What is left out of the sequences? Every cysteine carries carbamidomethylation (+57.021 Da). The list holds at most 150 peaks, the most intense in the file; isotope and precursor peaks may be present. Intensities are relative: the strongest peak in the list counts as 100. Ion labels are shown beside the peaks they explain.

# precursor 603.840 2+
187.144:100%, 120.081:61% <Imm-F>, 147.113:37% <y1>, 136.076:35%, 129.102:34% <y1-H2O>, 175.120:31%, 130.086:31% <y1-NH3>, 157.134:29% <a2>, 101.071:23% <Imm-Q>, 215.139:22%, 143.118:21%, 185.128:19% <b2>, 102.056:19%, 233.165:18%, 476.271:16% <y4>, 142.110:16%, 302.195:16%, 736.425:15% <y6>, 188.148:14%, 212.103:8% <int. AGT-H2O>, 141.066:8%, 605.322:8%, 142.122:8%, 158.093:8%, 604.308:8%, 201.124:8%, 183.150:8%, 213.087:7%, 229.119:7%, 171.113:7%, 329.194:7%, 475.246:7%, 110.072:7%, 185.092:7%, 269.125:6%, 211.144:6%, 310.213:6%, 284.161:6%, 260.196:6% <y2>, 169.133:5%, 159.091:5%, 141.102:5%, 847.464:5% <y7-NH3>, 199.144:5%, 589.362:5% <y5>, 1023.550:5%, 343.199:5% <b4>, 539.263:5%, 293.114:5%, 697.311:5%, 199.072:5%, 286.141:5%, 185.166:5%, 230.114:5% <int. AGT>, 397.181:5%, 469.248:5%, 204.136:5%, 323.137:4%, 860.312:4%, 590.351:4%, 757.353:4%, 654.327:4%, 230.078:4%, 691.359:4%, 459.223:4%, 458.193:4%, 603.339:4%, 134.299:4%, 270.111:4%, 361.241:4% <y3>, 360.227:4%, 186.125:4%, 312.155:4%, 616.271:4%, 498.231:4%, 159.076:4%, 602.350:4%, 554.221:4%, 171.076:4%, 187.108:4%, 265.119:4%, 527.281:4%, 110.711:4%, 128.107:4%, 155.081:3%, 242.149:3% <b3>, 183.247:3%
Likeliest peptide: LAGTQFIDTLK
Probability: 0.99
Elemental formula: C55H91N13O17
Calculated monoisotopic mass: 1205.6656 Da
Intensity explained: 34%
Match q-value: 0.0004
Source protein: O-acetylhomoserine (PHATRDRAFT_50964, B7G117)
Residues: 367-377
Protein's organism: Phaeodactylum tricornutum

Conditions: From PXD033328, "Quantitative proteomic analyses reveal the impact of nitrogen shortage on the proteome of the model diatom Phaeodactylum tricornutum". The sample under study is from Phaeodactylum tricornutum. 20 µg protein stacked in NuPAGE gel, in-gel trypsin digestion, tip-based strong cation exchange into 4 fractions, C18 desalting; nanoLC (Reprosil C18, 140 min gradient) on Q Exactive HF, data-dependent MS/MS. Sample details: strain: Pt1 CCMP2561; material: cells; time: 7 days. Protein cleavage by trypsin. Spectra from Q Exactive HF, fragmentation method HCD.